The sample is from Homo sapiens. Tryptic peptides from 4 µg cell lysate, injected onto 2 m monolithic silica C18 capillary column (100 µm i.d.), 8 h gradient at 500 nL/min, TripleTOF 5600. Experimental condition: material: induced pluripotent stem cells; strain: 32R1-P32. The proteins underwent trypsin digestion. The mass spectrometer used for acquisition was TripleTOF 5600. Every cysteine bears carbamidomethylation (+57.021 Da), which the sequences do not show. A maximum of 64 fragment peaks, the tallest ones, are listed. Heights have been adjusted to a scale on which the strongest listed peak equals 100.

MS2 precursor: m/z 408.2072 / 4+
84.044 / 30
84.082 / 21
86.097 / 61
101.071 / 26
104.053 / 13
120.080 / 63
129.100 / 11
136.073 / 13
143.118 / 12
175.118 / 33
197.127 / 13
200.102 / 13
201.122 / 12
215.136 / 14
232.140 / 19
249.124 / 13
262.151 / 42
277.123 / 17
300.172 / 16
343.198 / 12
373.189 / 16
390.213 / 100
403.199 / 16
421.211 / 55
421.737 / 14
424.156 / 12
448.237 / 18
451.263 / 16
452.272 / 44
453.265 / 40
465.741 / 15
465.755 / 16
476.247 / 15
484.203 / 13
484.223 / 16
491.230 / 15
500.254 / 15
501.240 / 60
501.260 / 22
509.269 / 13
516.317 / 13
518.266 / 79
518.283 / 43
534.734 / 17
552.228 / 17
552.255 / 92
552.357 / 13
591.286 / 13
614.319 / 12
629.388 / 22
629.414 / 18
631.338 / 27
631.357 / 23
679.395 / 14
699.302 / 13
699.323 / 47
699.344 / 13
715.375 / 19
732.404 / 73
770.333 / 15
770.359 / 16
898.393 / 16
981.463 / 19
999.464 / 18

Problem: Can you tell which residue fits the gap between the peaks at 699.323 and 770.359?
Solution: Observed difference: 71.036. Matching residue: alanine (A). Residue mass: 71.037.

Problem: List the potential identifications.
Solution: KYEMFAQTLQQSR (0.99)

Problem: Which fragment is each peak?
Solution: 84.044 E-H2O immonium, 84.082 K-NH3 immonium, 86.097 L/I immonium, 101.071 Q immonium, 104.053 M immonium, 120.080 F immonium, 136.073 Y immonium, 175.118 y1, 262.151 y2, 343.198 internal QTL, 373.189 y3-NH3, 390.213 y3, 403.199 b3-H2O, 421.211 b3, 421.737 y7-H2O(2+), 424.156 internal YEM, 491.230 b8-H2O(2+), 500.254 y4-H2O, 501.240 y4-NH3, 518.266 y4, 552.255 b4, 614.319 y5-NH3, 631.357 y5, 699.323 b5, 715.375 y6-NH3, 732.404 y6, 770.359 b6, 981.463 b8-H2O, 999.464 b8

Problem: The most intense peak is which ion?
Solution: You are looking at y3 at m/z 390.213, which corresponds to the last 3 residues (QSR), charge 1+.

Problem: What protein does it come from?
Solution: Transitional endoplasmic reticulum ATPase (VCP, P55072), residues 754 to 766.

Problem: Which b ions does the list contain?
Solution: b3, b4, b5, b6 and b8.